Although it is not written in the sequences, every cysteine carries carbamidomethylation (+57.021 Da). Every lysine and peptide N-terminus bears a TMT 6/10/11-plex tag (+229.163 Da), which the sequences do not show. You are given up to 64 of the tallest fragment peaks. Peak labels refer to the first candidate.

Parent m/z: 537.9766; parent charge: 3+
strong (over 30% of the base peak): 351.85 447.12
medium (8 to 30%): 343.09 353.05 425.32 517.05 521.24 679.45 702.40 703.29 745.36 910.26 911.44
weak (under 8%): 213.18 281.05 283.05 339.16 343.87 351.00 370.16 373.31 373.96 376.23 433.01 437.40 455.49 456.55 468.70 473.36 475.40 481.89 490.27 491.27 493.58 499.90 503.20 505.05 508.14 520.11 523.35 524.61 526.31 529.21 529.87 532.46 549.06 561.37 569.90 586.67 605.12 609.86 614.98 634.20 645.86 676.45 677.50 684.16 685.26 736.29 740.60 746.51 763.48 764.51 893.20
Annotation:
- y4 2+, 351.85
- b6-H2O 2+, 447.12
- y4, 702.40
- b6, 910.26
- y5 2+, 425.32
- b5-H2O, 745.36
- b1, 343.09
- y4 13C, 703.29
- y1, 376.23
- b5, 763.48
- y2, 490.27
- y6 2+, 468.70
- b5-H2O 13C, 746.51
- b4, 676.45
- b5 13C, 764.51
Leading candidate: IYGISFPDNK
Confidence: 99%
Chemical formula: C70[13C]8H120N14[15N]2O20
Calculated mass: 1610.9074 Da
Matched intensity: 53%
Bond coverage: 6 of 9
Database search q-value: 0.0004
Source protein: Threonine--tRNA ligase 2, cytoplasmic (TARS3, A2RTX5)
Position in protein: 376-385
Organism: Homo sapiens
Stretches of unproven order: Y2-I4, P7-D8

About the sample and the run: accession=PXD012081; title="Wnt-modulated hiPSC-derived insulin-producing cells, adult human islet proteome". The biological source of the sample is Homo sapiens. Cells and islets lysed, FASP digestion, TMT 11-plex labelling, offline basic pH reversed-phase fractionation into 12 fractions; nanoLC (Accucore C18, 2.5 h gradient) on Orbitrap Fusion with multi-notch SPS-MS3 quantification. Sample conditions: run type: fraction series; material: hiPSC-derived pancreatic endocrine cells and adult pancreatic islets (mixed in TMT pool); extract: basic pH reversed-phase peptide fraction. The digesting enzyme was trypsin. MS/MS on Orbitrap Fusion, fragmentation by CID. Fragment m/z values are accurate only to about 0.5.